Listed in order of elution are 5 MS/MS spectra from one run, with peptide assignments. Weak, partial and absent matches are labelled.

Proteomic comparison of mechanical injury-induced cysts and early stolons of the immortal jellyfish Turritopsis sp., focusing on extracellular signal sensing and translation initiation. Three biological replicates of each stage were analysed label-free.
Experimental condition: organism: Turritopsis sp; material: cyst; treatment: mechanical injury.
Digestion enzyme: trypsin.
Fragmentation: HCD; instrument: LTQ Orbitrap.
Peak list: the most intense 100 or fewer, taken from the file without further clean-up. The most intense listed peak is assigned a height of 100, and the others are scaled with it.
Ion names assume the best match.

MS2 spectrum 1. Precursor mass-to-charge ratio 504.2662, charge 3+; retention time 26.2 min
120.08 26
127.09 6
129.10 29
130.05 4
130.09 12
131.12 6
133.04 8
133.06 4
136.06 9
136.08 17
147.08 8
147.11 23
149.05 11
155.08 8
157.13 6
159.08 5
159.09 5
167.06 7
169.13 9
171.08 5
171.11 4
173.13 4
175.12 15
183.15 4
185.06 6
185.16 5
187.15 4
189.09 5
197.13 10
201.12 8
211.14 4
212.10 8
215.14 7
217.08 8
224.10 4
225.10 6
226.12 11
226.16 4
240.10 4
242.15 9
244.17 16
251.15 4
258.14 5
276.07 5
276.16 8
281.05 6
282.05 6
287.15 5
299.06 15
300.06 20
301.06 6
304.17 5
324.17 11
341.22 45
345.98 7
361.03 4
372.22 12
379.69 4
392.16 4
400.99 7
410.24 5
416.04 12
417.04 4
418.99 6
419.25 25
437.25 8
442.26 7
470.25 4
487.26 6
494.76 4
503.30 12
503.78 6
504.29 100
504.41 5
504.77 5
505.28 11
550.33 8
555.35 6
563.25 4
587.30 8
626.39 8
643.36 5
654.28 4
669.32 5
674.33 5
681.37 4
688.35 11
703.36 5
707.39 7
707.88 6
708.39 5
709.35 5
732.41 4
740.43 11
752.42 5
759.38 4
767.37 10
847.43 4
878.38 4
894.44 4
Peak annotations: 587.30 y5 | 688.35 y6 | 759.38 y7 | 225.10 b2 | 324.17 b3 | 437.25 b4 | 550.33 b5 | 681.37 b6 | 752.42 b7 | 703.36 b13²⁺ | 419.25 b4-H2O
Call: SHVIIMAATNRPNS (0.90)
Precursor mass error: +3.0 ppm
Observed mass: 1509.777 Da
Residues the ladder does not order: S1-H2, N10-N13

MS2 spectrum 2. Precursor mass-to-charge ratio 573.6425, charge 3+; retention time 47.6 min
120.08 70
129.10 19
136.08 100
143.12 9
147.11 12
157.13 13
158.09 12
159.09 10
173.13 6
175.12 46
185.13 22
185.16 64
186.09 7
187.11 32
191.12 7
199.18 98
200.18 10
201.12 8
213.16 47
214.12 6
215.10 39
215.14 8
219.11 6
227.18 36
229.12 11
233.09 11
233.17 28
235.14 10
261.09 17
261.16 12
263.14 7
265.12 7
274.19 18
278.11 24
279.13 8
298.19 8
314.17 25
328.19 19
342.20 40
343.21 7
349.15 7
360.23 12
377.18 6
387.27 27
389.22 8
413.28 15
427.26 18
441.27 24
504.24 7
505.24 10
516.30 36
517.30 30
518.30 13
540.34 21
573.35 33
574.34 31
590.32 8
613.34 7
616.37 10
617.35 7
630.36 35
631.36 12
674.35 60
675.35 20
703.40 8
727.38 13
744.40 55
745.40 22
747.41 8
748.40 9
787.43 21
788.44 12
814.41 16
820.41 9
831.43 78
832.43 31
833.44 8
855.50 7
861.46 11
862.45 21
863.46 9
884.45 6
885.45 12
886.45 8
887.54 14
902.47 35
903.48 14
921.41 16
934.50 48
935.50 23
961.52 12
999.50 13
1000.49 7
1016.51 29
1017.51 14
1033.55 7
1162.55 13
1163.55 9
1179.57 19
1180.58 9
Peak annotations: no ion series assigned
Call: no reliable match
Observed mass: 1717.906 Da

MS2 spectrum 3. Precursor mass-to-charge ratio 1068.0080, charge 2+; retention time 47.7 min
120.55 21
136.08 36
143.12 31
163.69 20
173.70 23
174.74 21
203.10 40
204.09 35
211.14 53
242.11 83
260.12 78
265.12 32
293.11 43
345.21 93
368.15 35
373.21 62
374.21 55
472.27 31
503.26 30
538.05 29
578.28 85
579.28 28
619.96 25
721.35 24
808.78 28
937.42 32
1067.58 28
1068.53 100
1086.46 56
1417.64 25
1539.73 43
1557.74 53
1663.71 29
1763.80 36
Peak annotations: 1417.64 y14 | 1663.71 y16 | 203.10 b2 | 260.12 b3 | 373.21 b4 | 472.27 b5 | 242.11 b3-H2O | 345.21 a4 | 374.21 internal PIY | 136.08 imm Y
Call: TTGIVMDSGDGVTHTVPIYDG (0.85)
Precursor mass error: +5.9 ppm
Observed mass: 2134.001 Da
Residues the ladder does not order: M6-D7, S8-G21

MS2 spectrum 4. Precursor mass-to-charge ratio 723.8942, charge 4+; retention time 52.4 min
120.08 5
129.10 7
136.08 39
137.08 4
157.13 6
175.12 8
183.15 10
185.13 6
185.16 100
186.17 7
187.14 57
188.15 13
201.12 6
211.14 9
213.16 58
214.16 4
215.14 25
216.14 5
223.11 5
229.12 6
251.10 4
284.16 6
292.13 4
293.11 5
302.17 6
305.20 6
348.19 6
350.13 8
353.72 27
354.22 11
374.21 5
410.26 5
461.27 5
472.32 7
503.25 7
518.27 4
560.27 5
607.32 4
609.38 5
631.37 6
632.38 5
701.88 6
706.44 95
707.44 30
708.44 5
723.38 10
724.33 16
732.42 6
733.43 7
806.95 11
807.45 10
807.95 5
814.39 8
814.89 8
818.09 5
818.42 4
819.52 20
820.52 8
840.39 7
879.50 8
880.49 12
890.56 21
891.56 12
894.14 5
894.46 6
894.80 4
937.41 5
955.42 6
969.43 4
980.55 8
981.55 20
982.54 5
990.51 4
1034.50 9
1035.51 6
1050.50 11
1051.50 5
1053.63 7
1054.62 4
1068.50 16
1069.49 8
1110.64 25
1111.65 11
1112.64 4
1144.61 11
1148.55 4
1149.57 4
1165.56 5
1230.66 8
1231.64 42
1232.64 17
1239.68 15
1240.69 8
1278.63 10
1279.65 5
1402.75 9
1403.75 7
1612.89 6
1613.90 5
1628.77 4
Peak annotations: 175.12 y1 | 472.32 y4 | 609.38 y5 | 305.20 y5²⁺ | 706.44 y6 | 353.72 y6²⁺ | 819.52 y7 | 410.26 y7²⁺ | 890.56 y8 | 1053.63 y9 | 1110.64 y10 | 1239.68 y11 | 1402.75 y12 | 701.88 y12²⁺ | 1612.89 y14 | 806.95 y14²⁺ | 818.09 y23³⁺ | 894.14 y25³⁺ | 213.16 b2 | 185.16 a2 | 157.13 internal AL-CO | 183.15 internal PI-CO | 185.13 internal AL | 201.12 internal TV | 211.14 internal PI | 229.12 internal LD | 292.13 internal GYA | 293.11 internal YE | 348.19 internal YAL | 350.13 internal YEG | 374.21 internal PIY | 503.25 internal PIYE | 560.27 internal PIYEG | 136.08 imm Y | 137.08 imm Y 13C | 186.17 a2 13C | 214.16 b2 13C | 354.22 y6²⁺ 13C | 707.44 y6 13C | 708.44 y6 13C2 | 807.45 y14²⁺ 13C | 807.95 y14²⁺ 13C2 | 818.42 y23³⁺ 13C | 820.52 y7 13C | 891.56 y8 13C | 1054.62 y9 13C | 1111.65 y10 13C | 1112.64 y10 13C2 | 1240.69 y11 13C | 1403.75 y12 13C
Call: IVLDSGDGVSHTVPIYEGYALPHAILR (0.50); IVLDSGDGVSHTVPIYEGYALPHAIIR (0.50)
Observed mass: 2891.548 Da

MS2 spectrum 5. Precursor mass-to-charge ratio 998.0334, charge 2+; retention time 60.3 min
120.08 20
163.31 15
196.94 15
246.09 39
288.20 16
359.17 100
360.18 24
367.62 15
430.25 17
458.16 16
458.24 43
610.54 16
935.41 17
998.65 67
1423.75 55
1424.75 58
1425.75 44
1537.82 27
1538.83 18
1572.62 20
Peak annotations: 1423.75 y14 | 246.09 b2 | 359.17 b3 | 360.18 b3 13C | 1424.75 y14 13C | 1425.75 y14 13C2
Call: NMIIVPEMIGSVVGVHNGK via the M+1 peak (0.55)
Observed mass: 1994.052 Da (M+1 peak)